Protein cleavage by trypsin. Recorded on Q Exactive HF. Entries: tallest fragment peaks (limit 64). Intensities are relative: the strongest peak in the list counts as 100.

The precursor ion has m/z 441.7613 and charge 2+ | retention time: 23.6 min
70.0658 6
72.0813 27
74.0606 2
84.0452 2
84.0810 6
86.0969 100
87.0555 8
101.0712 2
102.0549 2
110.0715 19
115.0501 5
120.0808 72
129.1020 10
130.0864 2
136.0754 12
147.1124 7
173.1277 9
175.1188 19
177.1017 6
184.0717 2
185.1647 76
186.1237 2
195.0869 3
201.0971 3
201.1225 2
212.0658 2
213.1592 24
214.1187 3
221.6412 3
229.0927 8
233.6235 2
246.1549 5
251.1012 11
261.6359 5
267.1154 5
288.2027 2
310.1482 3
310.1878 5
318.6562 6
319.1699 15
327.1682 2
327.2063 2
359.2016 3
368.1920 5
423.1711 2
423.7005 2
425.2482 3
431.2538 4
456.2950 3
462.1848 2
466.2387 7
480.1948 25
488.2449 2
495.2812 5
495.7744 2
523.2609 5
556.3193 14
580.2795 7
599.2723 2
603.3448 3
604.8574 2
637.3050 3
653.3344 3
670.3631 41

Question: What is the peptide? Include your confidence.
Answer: LVNNPVAR
Est. probability: 99%

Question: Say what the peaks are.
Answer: 70.0658 (immonium P), 72.0813 (immonium V), 86.0969 (immonium L/I), 87.0555 (immonium N), 175.1188 (y1), 185.1647 (a2), 186.1237 (int. VN-CO), 201.0971 (int. NN-CO), 213.1592 (b2), 214.1187 (int. VN), 221.6412 (y4(2+)), 229.0927 (int. NN), 246.1549 (y2), 327.1682 (y6-NH3(2+)), 327.2063 (b3), 425.2482 (y4-NH3), 556.3193 (y5), 653.3344 (y6-NH3), 670.3631 (y6)
Further peaks fit a co-eluting peptide: HGGGGGGFGGGGFGSR, 3+, precursor 440.87. Ions: 195.0869 (b2), 319.1699 (y3), 423.1711 (b6), 466.2387 (y4), 480.1948 (b7), 523.2609 (y5), 580.2795 (y6), 637.3050 (y7)